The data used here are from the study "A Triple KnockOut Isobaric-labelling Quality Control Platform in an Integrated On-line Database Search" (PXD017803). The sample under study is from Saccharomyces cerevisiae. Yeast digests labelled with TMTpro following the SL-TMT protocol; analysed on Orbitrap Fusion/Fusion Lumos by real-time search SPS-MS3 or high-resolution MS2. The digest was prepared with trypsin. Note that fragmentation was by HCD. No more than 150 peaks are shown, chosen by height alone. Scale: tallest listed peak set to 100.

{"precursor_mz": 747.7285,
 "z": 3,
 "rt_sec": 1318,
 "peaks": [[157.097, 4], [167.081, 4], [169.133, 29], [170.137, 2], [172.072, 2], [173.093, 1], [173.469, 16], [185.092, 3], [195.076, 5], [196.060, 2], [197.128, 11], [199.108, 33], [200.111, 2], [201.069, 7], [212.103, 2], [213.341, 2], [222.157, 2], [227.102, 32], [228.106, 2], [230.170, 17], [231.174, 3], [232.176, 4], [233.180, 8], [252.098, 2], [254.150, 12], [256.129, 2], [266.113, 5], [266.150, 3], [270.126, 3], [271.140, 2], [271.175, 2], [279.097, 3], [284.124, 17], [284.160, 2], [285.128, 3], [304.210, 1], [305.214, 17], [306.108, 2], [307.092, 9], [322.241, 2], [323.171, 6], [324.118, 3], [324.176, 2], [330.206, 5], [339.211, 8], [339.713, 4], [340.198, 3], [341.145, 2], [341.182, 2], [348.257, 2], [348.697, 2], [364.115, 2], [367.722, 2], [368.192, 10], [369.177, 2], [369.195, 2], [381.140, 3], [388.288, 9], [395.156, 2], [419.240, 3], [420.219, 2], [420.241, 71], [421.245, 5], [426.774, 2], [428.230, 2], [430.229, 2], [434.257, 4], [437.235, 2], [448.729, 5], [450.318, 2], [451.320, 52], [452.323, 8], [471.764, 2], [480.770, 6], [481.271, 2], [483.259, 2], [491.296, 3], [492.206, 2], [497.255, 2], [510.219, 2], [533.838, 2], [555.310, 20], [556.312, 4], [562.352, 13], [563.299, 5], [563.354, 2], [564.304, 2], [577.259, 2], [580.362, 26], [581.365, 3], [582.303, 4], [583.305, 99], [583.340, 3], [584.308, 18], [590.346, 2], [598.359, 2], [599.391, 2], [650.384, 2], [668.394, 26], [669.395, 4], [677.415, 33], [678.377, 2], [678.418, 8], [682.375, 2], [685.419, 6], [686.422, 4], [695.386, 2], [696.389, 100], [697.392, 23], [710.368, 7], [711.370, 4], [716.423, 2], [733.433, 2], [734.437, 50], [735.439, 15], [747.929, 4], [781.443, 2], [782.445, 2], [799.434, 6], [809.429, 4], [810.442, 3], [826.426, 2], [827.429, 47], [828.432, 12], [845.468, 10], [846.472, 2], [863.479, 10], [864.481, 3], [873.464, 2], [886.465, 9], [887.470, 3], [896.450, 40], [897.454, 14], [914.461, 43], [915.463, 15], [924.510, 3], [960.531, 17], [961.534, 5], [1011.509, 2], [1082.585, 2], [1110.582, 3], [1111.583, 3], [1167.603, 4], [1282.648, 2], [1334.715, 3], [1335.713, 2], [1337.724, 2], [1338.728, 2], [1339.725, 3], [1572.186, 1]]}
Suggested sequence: (+304.21)-DYIMSPVGNPEGPEK(+304.21)
Estimated confidence: 0.99
Next best: none
Modifications: an iTRAQ 8-plex tag on the N-terminus and an iTRAQ 8-plex tag on K15 | Precursor error: +1.3 ppm | Intensity explained: 81% | Backbone bonds with an ion: 14 of 14 | Source protein: Fructose-bisphosphate aldolase (FBA1, P14540) | Protein positions: 309-323 | Protein's organism: Saccharomyces cerevisiae
Peak annotations:
internal VG	157.097
internal SP-H2O	167.081
internal PV-CO	169.133
internal PV-CO 13C	170.137
internal GN	172.072
internal SP	185.092
internal PV	197.128
internal PE-CO	199.108
internal PE-CO 13C	200.111
internal NP	212.103
internal PE	227.102
internal PE 13C	228.106
internal PVG	254.150
internal PEG-H2O	266.113
internal SPV-H2O	266.150
internal VGN	271.140
internal PEG	284.124
internal SPV	284.160
internal PEG 13C	285.128
tag ion	305.214
y3-H2O(2+)	330.206
y3(2+)	339.211
y3(2+) 13C	339.713
internal NPE	341.145
internal SPVG	341.182
y4(2+)	367.722
internal PVGN	368.192
internal PVGN 13C	369.195
b1	420.241
b1 13C	421.245
y1	451.320
y1 13C	452.323
y6-H2O(2+)	471.764
y6(2+)	480.770
y6(2+) 13C	481.271
internal PEGPE	510.219
a2	555.310
a2 13C	556.312
y2-H2O	562.352
y2-H2O 13C	563.354
y2	580.362
y2 13C	581.365
b2	583.305
b2 13C	584.308
a3	668.394
a3 13C	669.395
y3	677.415
b3-H2O	678.377
y3 13C	678.418
b3	696.389
b3 13C	697.392
y4-H2O	716.423
y4	734.437
y4 13C	735.439
a4	799.434
b4	827.429
b4 13C	828.432
y5-H2O	845.468
y5-H2O 13C	846.472
y5	863.479
y5 13C	864.481
a5	886.465
a5 13C	887.470
b5-H2O	896.450
b5-H2O 13C	897.454
b5	914.461
b5 13C	915.463
y6	960.531
y6 13C	961.534
b6	1011.509
a7	1082.585
b7	1110.582
b7 13C	1111.583
b8	1167.603